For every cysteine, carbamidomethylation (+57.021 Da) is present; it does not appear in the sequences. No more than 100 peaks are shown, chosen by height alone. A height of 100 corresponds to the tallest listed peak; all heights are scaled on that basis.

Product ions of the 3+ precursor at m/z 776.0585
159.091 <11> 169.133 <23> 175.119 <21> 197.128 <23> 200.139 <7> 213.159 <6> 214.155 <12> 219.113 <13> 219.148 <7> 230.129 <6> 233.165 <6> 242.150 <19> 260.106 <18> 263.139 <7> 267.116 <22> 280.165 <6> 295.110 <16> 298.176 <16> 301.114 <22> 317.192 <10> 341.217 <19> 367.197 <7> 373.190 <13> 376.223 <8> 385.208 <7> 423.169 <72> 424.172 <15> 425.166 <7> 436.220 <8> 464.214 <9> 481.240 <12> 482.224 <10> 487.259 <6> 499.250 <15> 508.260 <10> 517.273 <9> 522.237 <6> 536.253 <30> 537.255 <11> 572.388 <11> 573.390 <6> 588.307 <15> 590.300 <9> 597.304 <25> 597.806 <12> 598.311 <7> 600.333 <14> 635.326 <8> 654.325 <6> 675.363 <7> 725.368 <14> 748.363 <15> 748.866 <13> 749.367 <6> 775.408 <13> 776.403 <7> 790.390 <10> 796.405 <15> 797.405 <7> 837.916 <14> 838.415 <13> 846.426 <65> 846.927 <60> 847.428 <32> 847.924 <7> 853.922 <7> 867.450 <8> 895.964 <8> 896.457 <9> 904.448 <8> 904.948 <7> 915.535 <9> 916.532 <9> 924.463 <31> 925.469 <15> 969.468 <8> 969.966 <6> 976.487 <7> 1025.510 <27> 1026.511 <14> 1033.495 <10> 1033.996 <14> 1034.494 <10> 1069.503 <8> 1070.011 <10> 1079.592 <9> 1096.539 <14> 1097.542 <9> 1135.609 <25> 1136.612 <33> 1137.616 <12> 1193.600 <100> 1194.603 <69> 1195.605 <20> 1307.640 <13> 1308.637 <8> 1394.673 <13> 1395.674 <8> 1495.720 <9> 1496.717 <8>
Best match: YMQLVPVTSNPATGAAHAAEAAR 99%
PTMs: none; Chemical formula: C100H160N30O32S; Source protein: Amidohydrolase family protein (SPO2809, Q5LPN9); Order not shown by the fragments: Y1-M2, P6-V7, G14-A15, A19-E20
Peaks accounted for:
* 169.13 = int VP-CO
* 175.12 = y1
* 197.13 = int VP
* 213.16 = int LV
* 214.16 = int QL-CO
* 242.15 = int QL
* 260.11 = int MQ
* 267.12 = a2
* 280.17 = int PVT-H2O
* 295.11 = b2
* 298.18 = int PVT
* 317.19 = y3
* 341.22 = int QLV
* 373.19 = int MQL
* 385.21 = int PVTS
* 423.17 = b3
* 424.17 = b3 M+1
* 499.25 = int PVTSN
* 508.26 = a4
* 517.27 = y5
* 536.25 = b4
* 537.26 = b4 M+1
* 588.31 = y6
* 597.30 = y13++
* 597.81 = y13++ M+1
* 598.31 = y13++ M+2
* 635.33 = b5
* 654.33 = y14++
* 725.37 = y7
* 748.36 = y16++
* 748.87 = y16++ M+1
* 749.37 = y16++ M+2
* 796.41 = y8
* 797.41 = y8 M+1
* 837.92 = y18-NH3++
* 838.42 = y18-NH3++ M+1
* 846.43 = y18++
* 846.93 = y18++ M+1
* 847.43 = y18++ M+2
* 847.92 = y18++ M+3
* 895.96 = y19++
* 924.46 = y10
* 925.47 = y10 M+1
* 1025.51 = y11
* 1026.51 = y11 M+1
* 1096.54 = y12
* 1097.54 = y12 M+1
* 1193.60 = y13
* 1194.60 = y13 M+1
* 1195.61 = y13 M+2
* 1307.64 = y14
* 1308.64 = y14 M+1
* 1394.67 = y15
* 1395.67 = y15 M+1
* 1495.72 = y16
* 1496.72 = y16 M+1

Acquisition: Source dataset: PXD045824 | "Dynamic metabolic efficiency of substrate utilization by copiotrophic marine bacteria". Species listed for the study: Alteromonas macleodii and Ruegeria pomeroyi DSS-3. The sample: strain: DSS-3; material: cells; medium: acetate. Digestion of the proteins employed trypsin. Acquired on Orbitrap Fusion.